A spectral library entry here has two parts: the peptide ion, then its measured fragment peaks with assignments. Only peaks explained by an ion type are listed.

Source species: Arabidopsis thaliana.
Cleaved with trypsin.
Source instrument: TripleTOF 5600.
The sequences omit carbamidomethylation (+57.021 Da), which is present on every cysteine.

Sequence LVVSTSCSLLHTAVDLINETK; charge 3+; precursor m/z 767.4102
- 147.115; 2.6 y1
- 185.163; 37.7 a2
- 187.107; 5.6 internal-VS
- 213.161; 41.4 b2
- 239.117; 2.6 internal-HT
- 244.094; 4.3 internal-NE
- 248.163; 8.1 y2
- 312.228; 13.6 b3
- 399.259; 3.8 b4
- 466.263; 3.8 y8^2+
- 491.245; 18.8 y4
- 604.332; 9.0 y5
- 685.368; 8.1 b13^2+
- 717.419; 16.5 y6
- 832.441; 22.2 y7
- 931.510; 20.1 y8
- 951.487; 21.4 y17^2+
- 986.492; 5.1 y18-17^2+
- 1002.550; 13.7 y9
- 1035.540; 1.5 y19-18^2+
- 1103.599; 5.6 y10
- 1223.612; 3.8 y11-17
- 1240.670; 21.3 y11
- 1713.887; 2.6 y15
- 1800.935; 21.4 y16
- 1989.000; 55.1 y18
- 2088.064; 100.0 y19
- 2300.211; 57.7 parent
Conf.: confident

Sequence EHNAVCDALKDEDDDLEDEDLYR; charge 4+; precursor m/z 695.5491
- 102.057; 9.7 a1
- 110.072; 8.3 imm H
- 136.075; 7.0 imm Y
- 175.119; 11.1 y1
- 227.068; 7.6 internal-DE-18
- 245.076; 7.6 internal-DE
- 249.099; 16.0 b2-18
- 267.110; 20.5 b2
- 338.180; 20.4 y2
- 347.100; 8.3 internal-CDA
- 363.140; 10.4 b3-18
- 381.151; 9.7 b3
- 434.182; 18.0 b4-18
- 445.182; 6.3 internal-NAVC
- 451.263; 39.6 y3
- 452.189; 17.2 b4
- 533.245; 6.9 b5-18
- 551.256; 16.8 b5
- 566.294; 51.4 y4
- 677.321; 17.0 y5-18
- 806.836; 9.7 b14^2+
- 810.363; 100.0 y6
- 855.335; 24.3 b15-18^2+
- 897.346; 14.8 b8
- 920.883; 14.6 b16^2+
- 921.398; 29.1 y7-18
- 939.407; 77.0 y7
- 1010.424; 14.3 b9
- 1253.536; 3.5 b11
- 1282.530; 3.5 y10
- 1612.686; 1.4 b14
- 1727.690; 66.6 b15
- 1969.785; 8.4 b17
- 2328.901; 4.2 b20
Conf.: confident

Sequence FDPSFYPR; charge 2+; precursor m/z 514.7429
- 120.083; 48.8 imm F
- 136.075; 11.6 imm Y
- 235.107; 13.4 a2
- 255.144; 15.2 y2-17
- 263.102; 6.1 b2
- 272.172; 18.3 y2
- 283.143; 6.1 y4-17^2+
- 383.699; 44.5 y6^2+
- 418.207; 5.5 y3-17
- 435.241; 21.9 y3
- 582.307; 20.8 y4
- 669.337; 98.9 y5
- 748.375; 3.7 y6-18
- 766.389; 100.0 y6
Conf.: confident

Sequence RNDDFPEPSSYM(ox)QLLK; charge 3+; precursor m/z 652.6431
- 386.175; 13.5 b3
- 484.182; 8.1 b4-17
- 501.207; 72.1 b4
- 502.267; 8.1 internal-M(ox)QLL
- 541.781; 37.1 y9^2+
- 564.242; 8.1 b10-18^2+
- 646.642; 10.8 parent-18^3+
- 648.276; 100.0 b5
- 811.430; 18.1 y6
- 857.342; 8.1 b7-17
- 874.362; 95.6 b7
- 898.469; 17.1 y7
- 921.500; 16.0 y8-64
- 985.511; 14.4 y8
- 1058.458; 5.4 b9
- 1064.559; 5.4 y9-18
- 1082.553; 58.5 y9
- 1211.585; 5.4 y10
Conf.: confident

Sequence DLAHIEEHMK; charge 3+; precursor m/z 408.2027
- 110.072; 100.0 imm H
- 147.113; 11.2 y1
- 201.123; 55.8 a2
- 261.124; 26.0 y2-17
- 278.154; 11.2 y2
- 462.230; 15.6 y7^2+
- 497.742; 13.4 y8^2+
- 509.237; 18.2 internal-HIEE
- 526.242; 4.5 y4-18
- 544.248; 8.9 y4
- 673.298; 17.9 y5
- 786.369; 17.9 y6
- 923.436; 4.5 y7
- 945.448; 2.4 b8
Conf.: confident